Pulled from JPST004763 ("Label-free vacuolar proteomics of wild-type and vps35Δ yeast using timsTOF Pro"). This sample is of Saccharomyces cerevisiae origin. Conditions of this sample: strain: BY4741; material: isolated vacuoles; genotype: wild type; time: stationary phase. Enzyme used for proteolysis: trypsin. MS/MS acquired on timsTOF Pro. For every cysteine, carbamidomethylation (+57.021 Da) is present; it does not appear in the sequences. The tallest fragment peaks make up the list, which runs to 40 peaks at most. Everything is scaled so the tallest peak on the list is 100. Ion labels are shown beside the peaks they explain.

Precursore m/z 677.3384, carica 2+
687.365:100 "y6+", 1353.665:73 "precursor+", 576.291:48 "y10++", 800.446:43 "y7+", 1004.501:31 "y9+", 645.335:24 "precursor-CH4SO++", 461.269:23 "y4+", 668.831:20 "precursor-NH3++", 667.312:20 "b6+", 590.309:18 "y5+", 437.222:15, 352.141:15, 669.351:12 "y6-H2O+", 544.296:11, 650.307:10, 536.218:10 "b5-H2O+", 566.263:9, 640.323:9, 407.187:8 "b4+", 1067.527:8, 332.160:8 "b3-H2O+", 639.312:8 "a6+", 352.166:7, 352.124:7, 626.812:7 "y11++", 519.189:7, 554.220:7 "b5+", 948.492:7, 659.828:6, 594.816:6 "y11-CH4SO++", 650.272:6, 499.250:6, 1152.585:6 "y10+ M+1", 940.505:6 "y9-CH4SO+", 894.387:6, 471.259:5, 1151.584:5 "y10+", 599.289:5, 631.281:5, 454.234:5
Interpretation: TTFGM[Oxidation]LPELNSK [99%]
Formula: C59H96N14O20S
Calculated monoisotopic mass: 1352.6646 Da
Error: -1.7 ppm
Protein: ER-derived vesicles protein ERV29 (ERV29, P53337)
Precursor neutral mass: 1352.662 Da
Order not fixed by the main ion series: L9-K12